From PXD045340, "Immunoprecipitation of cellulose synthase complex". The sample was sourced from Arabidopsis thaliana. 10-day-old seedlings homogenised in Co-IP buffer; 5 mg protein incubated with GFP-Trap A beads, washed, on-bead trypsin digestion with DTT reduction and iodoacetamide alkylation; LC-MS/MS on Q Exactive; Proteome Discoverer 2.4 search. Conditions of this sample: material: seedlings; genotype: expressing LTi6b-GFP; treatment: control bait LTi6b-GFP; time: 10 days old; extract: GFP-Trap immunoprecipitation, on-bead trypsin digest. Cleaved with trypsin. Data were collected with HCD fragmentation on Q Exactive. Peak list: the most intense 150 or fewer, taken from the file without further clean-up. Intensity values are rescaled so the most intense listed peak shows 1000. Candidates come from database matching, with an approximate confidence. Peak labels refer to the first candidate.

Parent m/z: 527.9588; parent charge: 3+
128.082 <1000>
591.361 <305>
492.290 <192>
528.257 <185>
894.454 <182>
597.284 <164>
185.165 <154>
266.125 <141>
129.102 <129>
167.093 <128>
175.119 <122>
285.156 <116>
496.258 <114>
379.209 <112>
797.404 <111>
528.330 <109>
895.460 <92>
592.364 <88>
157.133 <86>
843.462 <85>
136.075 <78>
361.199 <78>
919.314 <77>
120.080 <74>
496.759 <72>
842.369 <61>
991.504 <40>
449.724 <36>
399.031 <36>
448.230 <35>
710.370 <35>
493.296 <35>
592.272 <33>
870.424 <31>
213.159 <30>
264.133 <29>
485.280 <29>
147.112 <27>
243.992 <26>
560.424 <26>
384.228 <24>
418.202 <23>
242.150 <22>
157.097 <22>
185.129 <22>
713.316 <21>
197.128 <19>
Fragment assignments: y1 175.119, y6 597.284, y7 710.370, y8 797.404, y9 894.454, y10 991.504, y10++ 496.258, b2 266.125, b3 379.209, b4 492.290, b5 591.361, b3-H2O 361.199, b7-H2O++ 384.228, a1 167.093, int. AL-CO 157.133, int. AL 185.129, int. IV-CO 185.165, int. VP 197.128, int. IV 213.159, b4 isotope 493.296, y10++ isotope 496.759, b5 isotope 592.364, y9 isotope 895.460
Match: [Carbamidomethyl]-HALIVPPSLGGHGNR [45%]; H[Carbamidomethyl]ALIVPPSLGGHGNR [25%]
The peaks do not settle the modification site.
Precursor neutral mass: 1580.855 Da